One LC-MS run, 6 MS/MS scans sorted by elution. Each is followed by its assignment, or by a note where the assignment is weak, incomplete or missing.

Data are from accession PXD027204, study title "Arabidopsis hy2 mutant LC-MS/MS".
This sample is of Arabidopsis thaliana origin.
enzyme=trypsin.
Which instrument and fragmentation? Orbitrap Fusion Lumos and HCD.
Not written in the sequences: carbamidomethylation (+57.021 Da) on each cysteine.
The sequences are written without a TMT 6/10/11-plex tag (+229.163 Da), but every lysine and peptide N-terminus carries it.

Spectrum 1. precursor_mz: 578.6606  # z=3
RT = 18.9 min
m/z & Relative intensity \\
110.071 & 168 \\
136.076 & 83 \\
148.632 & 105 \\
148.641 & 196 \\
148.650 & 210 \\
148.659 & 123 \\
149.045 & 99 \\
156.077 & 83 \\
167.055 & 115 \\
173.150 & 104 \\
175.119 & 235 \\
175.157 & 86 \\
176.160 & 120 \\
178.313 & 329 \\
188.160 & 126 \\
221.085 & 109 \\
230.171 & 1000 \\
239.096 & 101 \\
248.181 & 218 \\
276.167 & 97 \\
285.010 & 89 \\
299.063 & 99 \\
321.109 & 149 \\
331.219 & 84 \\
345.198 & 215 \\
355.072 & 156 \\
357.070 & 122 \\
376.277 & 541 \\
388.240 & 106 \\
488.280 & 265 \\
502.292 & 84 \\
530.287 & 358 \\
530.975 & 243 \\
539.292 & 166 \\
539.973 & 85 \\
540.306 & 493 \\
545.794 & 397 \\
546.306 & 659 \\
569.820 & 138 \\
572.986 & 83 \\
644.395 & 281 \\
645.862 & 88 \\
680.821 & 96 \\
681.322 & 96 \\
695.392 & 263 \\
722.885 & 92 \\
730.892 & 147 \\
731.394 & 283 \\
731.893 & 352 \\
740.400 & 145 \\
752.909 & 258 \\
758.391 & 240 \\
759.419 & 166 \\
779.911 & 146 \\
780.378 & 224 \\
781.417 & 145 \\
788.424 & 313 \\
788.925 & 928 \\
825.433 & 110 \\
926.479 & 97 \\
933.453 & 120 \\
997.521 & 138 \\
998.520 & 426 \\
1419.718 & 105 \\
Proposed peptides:
- DASKDDKGNP | possible, 40%
Precursor neutral mass: 1732.960 Da
Ion assignments: 230.171: cleaved tag, 345.198: b(1), 388.240: a(2), 488.280: b(5)^2, 545.794: b(6)^2, 572.986: p-NH3^3, 644.395: y(4), 695.392: y(9)^2, 759.419: y(5)

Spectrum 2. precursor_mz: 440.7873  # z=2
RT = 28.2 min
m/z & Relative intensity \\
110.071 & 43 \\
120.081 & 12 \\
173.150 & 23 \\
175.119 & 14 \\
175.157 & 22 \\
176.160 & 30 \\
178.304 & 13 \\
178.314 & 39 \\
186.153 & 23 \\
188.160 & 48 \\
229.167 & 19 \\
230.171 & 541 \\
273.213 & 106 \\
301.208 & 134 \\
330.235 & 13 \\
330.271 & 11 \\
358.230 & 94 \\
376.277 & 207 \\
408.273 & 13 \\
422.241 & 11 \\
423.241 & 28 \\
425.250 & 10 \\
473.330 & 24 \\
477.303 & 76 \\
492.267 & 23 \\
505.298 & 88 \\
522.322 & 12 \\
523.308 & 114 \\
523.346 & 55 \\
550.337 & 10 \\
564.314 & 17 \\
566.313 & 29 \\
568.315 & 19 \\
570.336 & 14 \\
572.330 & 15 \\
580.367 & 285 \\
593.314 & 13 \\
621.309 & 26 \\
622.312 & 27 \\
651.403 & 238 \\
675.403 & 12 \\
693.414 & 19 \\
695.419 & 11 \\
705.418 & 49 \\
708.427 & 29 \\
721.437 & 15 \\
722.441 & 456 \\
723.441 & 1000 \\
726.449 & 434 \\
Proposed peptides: unknown
Precursor neutral mass: 879.560 Da

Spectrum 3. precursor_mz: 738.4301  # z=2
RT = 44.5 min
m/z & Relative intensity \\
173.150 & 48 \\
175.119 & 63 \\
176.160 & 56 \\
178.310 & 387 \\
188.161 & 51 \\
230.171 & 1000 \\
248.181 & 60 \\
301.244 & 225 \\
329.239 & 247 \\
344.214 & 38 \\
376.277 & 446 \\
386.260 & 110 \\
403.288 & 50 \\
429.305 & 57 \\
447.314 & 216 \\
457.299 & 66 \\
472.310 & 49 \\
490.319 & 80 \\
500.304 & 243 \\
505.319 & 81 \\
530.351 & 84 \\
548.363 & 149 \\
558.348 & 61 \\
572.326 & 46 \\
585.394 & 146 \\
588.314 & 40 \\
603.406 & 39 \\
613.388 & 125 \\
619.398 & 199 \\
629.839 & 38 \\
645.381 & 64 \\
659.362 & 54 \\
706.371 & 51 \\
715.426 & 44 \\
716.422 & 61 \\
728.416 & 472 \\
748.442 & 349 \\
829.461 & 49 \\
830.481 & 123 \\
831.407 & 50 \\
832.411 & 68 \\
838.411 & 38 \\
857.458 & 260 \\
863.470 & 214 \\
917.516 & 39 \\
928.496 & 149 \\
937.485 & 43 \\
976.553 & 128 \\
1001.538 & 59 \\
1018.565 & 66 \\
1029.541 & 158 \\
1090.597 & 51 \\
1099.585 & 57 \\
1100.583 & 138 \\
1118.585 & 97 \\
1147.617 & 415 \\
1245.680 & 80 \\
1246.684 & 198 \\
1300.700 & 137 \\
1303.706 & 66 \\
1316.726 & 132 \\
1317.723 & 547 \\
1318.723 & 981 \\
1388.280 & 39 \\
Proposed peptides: no peptide assigned
Precursor neutral mass: 1474.846 Da
A peptide near this m/z would explain some peaks: GGLTSPEVEK [z=2] - 344.214: b(2), 376.277: y(1), 457.299: b(3), 505.319: y(2), 558.348: b(4), 645.381: b(5), 830.481: y(5), 917.516: y(6), 1018.565: y(7), 1099.585: b(9)

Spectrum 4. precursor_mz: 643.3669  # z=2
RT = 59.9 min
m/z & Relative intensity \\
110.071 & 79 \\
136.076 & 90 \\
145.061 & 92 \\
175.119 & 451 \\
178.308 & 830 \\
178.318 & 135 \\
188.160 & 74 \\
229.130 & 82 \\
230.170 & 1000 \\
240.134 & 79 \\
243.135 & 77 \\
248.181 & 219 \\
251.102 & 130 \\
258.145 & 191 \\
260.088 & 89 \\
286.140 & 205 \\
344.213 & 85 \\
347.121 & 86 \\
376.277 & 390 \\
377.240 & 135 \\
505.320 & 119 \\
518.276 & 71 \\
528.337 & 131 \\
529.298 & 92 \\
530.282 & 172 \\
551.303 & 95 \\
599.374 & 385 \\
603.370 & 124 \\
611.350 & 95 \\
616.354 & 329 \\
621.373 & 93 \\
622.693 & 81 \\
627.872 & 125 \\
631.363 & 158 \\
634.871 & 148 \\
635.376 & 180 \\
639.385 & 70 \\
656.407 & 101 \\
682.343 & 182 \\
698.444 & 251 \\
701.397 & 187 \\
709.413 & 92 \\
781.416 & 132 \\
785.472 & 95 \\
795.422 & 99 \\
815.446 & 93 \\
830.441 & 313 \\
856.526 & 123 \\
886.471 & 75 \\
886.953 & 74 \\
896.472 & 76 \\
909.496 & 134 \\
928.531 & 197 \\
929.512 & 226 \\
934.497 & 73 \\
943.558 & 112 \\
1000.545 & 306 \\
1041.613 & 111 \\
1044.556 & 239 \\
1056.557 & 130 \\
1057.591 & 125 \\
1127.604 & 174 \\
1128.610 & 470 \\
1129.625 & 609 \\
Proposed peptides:
- FSSMVEK | likely, 70%
Precursor neutral mass: 1284.719 Da
Ion assignments: 230.170: cleaved tag, 376.277: y(1), 377.240: b(1), 505.320: y(2), 551.303: b(3), 682.343: b(4), 781.416: b(5), 909.496: y(6)
Likely co-fragmented peptide: NSSLPSLIAR [z=2] - 175.119: y(1), 518.276: b(3), 631.363: b(4), 656.407: y(6), 815.446: b(6), 856.526: y(8), 928.531: b(7), 943.558: y(9), 1041.613: b(8)

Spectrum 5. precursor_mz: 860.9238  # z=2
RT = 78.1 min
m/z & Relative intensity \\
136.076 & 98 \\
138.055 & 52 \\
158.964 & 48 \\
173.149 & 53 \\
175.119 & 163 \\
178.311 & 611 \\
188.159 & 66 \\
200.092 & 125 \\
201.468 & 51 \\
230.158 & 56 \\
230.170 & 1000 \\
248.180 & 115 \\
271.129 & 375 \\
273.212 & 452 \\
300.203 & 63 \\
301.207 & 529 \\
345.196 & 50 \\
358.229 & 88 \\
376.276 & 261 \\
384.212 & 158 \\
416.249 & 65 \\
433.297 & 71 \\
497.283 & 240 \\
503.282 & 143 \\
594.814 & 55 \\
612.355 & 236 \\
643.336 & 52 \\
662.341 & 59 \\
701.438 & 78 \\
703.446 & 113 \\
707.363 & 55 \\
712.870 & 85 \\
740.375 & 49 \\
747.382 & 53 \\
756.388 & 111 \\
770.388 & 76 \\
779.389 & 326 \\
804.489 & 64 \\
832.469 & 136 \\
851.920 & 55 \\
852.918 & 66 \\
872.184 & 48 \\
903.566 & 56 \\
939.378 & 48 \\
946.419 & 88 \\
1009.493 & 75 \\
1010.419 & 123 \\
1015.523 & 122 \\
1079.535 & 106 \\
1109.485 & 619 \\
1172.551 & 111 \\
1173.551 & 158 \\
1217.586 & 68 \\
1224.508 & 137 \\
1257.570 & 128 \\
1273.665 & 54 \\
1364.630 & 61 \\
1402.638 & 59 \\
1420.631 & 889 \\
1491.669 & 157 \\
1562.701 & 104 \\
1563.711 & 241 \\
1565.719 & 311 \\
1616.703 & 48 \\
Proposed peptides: none found
Precursor neutral mass: 1719.833 Da

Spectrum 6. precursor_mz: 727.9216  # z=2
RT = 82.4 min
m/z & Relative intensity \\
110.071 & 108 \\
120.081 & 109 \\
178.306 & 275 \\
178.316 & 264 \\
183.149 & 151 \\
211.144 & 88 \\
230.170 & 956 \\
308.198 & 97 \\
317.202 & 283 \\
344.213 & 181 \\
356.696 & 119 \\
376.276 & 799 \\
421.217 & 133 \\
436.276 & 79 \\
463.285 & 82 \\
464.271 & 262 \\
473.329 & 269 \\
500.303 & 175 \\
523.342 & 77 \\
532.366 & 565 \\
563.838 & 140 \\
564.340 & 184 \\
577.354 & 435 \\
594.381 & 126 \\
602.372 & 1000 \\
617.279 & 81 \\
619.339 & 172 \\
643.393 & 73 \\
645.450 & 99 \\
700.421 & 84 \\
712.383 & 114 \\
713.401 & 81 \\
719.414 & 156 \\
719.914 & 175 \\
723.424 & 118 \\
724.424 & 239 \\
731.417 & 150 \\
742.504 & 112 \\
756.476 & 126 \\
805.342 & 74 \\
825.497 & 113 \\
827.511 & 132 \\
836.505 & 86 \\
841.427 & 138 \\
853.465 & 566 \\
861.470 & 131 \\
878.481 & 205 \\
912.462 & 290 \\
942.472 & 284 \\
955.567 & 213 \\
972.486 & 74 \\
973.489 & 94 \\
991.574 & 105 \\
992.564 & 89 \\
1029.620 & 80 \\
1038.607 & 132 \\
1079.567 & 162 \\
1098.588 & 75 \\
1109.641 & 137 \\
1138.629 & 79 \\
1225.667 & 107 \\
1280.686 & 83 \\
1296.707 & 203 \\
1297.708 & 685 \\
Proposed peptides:
- SFLFEPEK | probable, 85%
Mods: only the fixed ones | Intensity explained: 42% | Precursor neutral mass: 1453.829 Da
Ion assignments: 120.081: imm(F), 230.170: cleaved tag, 317.202: b(1), 376.276: y(1), 436.276: a(2), 464.271: b(2), 577.354: b(3), 602.372: y(3), 713.401: y(4)-H2O, 724.424: b(4), 731.417: y(4), 853.465: b(5), 878.481: y(5), 991.574: y(6), 1079.567: b(7), 1138.629: y(7)